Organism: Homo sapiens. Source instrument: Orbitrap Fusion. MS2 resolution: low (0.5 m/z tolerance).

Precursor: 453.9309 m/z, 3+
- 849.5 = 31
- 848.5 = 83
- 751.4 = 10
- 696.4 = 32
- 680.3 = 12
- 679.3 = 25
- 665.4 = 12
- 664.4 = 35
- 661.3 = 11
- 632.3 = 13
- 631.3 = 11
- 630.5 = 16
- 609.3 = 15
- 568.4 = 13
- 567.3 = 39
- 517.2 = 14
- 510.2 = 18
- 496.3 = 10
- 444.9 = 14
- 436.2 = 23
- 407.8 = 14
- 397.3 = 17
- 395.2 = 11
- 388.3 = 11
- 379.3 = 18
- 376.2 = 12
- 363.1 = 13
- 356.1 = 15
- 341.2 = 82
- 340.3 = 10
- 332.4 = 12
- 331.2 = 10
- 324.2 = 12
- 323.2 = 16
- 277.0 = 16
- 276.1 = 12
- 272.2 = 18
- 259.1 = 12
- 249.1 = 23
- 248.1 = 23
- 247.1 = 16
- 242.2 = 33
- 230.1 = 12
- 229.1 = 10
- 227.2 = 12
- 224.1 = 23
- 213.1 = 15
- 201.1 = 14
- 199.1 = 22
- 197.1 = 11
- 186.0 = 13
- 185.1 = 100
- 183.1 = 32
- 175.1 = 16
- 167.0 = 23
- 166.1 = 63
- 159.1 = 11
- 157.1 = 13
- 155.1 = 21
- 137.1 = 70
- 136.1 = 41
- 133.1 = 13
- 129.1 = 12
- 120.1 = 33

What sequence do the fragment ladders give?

The neutral mass calculated from the precursor m/z 453.9309 and charge 3+ is 1358.771 Da.

Start at 19.018 (water plus a proton) and follow the y series from the C-terminus:
y 185.1: +166.1 = a gap, not read here
y 242.2: +57.1 = G
y 341.2: +99.0 = V
y 567.3: +226.1 = possibly E + P, or L/I + L/I (order not shown)
y 664.4: +97.1 = P
y 751.4: +87.0 = S
y 848.5: +97.1 = P
Subtracting the last y ion from MH+: 511.3 = a gap, not read here

With a proton (1.007) as the starting point, the b ladder from the N-terminus reads:
b2 247.1: +246.1 = possibly D + M, or F + V, or M(+15.99) + V (order not shown)
b 609.3: +362.2 = a gap, not read here
b 696.4: +87.1 = S

Between the cleavages of b 247.1 and y 848.5, by the precursor mass: 265.2 = possibly H + K/Q (order not shown)

Together the steps give <246.1><265.2>PSP<226.1>VG<166.1>, with each open stretch written as its mass.

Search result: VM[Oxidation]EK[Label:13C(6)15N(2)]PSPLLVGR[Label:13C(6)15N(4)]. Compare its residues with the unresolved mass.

- VM[Oxidation]: calculated 246.104, observed 246.1
- EK[Label:13C(6)15N(2)]: calculated 265.152, observed 265.2
- LL: calculated 226.168, observed 226.1
- R[Label:13C(6)15N(4)]: calculated 166.109, observed 166.1
Its calculated mass is 1358.771 Da, and the precursor gives 1358.771.

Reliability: 99%
Ions assigned: 185.1 (y1), 224.1 (y2-H2O), 229.1 (b2-H2O), 242.2 (y2), 247.1 (b2), 341.2 (y3), 376.2 (b3 or y7^2), 388.3 (b7-H2O^2), 397.3 (b7^2), 444.9 (b8-H2O^2), 510.2 (b9^2), 567.3 (y5), 568.4 (y5 M+1), 609.3 (b5), 664.4 (y6), 665.4 (y6 M+1), 696.4 (b6), 751.4 (y7), 848.5 (y8), 849.5 (y8 M+1)